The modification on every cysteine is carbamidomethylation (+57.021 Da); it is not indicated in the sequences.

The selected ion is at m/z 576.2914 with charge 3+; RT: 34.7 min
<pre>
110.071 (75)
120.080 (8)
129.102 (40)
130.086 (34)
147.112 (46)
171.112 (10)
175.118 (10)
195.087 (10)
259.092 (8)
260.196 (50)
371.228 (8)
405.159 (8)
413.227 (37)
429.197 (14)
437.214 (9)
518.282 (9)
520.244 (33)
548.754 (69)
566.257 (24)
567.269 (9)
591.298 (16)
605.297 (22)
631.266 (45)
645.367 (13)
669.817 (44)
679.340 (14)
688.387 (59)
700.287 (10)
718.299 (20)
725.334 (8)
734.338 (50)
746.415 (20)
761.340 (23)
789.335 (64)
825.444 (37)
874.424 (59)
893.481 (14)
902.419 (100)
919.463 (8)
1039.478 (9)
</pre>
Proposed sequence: ERTEDSALHGIEELK
Chance of being right: 99%
Other possibilities: nothing close
Elemental formula: C72H119N21O28
Share of listed intensity explained: 87%
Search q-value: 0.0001
From protein: Glucokinase regulatory protein (Gckr, Q91X44)
Order not fixed by the main ion series: E1-D5
Ion assignments: H immonium 110.07, y1-H2O 129.10, y1-NH3 130.09, y1 147.11, int. GI 171.11, int. HG 195.09, int. EE 259.09, y2 260.20, y3-H2O 371.23, y7 2+ 413.23, int. GIEE 429.20, int. HGIE 437.21, y4 518.28, b9 2+ 520.24, b10 2+ 548.75, b11 2+ 605.30, b5 631.27, b12 2+ 669.82, y6 688.39, b6-H2O 700.29, b6 718.30, b13-H2O 2+ 725.33, b13 2+ 734.34, a7 761.34, b7 789.34, y7 825.44, a8 874.42, b8 902.42, b9 1039.48
Apparently also in the isolation window: CPFTGNVSIR [z=2] - y1 175.12, b3 405.16, y6 645.37, y7 746.42, y8 893.48

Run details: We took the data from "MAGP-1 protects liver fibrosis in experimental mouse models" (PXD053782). Organism of origin: Mus musculus. The study asks how loss of the microfibril protein MFAP-2 affects the extracellular matrix in fibrotic mouse liver. Livers from Mfap2 knockout mice and wild-type littermates, both given carbon tetrachloride (CCl4) for 8 weeks, were decellularized, and the insoluble matrisome of the scaffolds was compared by label-free proteomics. Sample details: material: liver extracellular matrix scaffold; genotype: wild type (Mfap2+/+ littermate); treatment: carbon tetrachloride (CCl4) injection; time: 8 weeks of CCl4; extract: decellularized insoluble matrix, in-solution digest. Enzymatic digestion was performed using trypsin. Mass spectrometer: LTQ Orbitrap Elite. Fragmentation method: HCD.